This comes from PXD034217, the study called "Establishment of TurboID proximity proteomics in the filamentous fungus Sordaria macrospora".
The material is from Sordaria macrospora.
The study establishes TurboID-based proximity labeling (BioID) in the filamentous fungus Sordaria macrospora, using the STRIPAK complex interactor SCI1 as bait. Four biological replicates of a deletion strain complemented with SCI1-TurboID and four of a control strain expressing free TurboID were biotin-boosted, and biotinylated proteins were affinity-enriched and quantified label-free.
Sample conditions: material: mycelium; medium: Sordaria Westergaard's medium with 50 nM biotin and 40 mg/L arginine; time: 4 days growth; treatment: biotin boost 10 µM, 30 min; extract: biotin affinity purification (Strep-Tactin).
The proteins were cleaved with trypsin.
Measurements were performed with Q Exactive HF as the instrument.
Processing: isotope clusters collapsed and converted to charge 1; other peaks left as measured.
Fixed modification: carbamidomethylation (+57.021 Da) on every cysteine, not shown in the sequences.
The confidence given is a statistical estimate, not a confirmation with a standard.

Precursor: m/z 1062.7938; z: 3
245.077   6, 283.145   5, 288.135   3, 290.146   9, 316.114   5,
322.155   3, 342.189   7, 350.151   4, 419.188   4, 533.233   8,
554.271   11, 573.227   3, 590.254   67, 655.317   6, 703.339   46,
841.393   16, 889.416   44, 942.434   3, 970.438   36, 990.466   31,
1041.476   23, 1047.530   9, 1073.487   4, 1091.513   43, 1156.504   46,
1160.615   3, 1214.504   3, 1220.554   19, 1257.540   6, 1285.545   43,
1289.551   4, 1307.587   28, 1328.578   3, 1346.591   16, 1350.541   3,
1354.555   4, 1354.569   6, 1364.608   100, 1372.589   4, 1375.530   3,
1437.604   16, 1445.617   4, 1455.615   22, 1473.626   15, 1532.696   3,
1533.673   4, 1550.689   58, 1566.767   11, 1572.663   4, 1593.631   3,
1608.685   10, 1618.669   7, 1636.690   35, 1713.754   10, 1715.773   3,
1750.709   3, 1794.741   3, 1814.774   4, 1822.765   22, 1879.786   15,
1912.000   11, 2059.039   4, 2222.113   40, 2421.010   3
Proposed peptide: AGGRPDTWEADESTYWGSETTWLGNEDR - very strong
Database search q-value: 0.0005
Precursor neutral mass: 3185.360 Da
Cleavage: one end was not made by the enzyme
Order taken from the database: A1-R4, P5-D6, D27-R28
Ion assignments: 245.077 (int DE); 288.135 (int TW); 290.146 (y2); 316.114 (int EAD); 322.155 (int YW-CO); 342.189 (b4); 350.151 (int YW); 419.188 (y3); 533.233 (y4); 554.271 (b6); 573.227 (y5-NH3); 590.254 (y5); 655.317 (b7); 703.339 (y6); 841.393 (b8); 889.416 (y7); 970.438 (b9); 990.466 (y8); 1041.476 (b10); 1091.513 (y9); 1156.504 (b11); 1220.554 (y10); 1257.540 (y21-H2O++); 1285.545 (b12); 1307.587 (y11); 1346.591 (y12-H2O); 1354.569 (b13-H2O); 1364.608 (y12); 1372.589 (b13); 1455.615 (b14-H2O); 1473.626 (b14); 1533.673 (y13-NH3); 1550.689 (y13); 1608.685 (a15); 1618.669 (b15-H2O); 1636.690 (b15); 1713.754 (y14); 1822.765 (b16); 1879.786 (b17)